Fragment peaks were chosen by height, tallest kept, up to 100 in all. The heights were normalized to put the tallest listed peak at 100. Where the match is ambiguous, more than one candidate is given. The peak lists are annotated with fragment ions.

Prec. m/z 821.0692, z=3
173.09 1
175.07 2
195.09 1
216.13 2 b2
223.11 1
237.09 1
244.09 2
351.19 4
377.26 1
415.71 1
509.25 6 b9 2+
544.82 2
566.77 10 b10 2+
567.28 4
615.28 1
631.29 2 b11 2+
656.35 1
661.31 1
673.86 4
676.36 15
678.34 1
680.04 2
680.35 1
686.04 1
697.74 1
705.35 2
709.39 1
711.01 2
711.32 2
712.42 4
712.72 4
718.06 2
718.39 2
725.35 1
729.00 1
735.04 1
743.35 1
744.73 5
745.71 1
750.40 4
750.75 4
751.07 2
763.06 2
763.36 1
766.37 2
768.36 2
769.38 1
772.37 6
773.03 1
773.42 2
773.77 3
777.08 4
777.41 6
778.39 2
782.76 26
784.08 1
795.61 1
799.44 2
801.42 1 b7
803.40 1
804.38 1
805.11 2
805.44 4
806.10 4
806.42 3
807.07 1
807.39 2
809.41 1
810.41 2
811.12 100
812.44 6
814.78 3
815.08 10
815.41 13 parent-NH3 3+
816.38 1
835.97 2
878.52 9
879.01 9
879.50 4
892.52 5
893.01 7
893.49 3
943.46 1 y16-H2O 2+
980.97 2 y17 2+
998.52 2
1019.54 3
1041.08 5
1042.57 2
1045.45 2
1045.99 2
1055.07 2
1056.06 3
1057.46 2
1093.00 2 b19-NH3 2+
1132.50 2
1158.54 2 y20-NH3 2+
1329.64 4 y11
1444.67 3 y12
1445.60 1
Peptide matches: {"KSREGSRTDDEVVQREEEAIQ": 0.90}
Modified residues: none | Calculated mass: 2460.1841 Da | Precursor mass error: +0.7 ppm | Matched intensity: 12% | Cleavages seen: 6 of 20 | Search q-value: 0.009 | Protein match: Endoplasmin (HSP90B1, P14625) | Organism: Homo sapiens | Neutral mass: 2460.186 Da | Stretches of unproven order: K1-S2, R3-E4, G5-R7, T8-D9, V12-Q21

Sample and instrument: Sample: Homo sapiens. Serum mixed with guanidine hydrochloride; peptides separated from proteins by 10 kDa ultrafiltration; desalted on C18 SPE; nano-LC-MS/MS on Q Exactive HF, label-free. These are peptides measured without any protease digest. Measured on Q Exactive HF.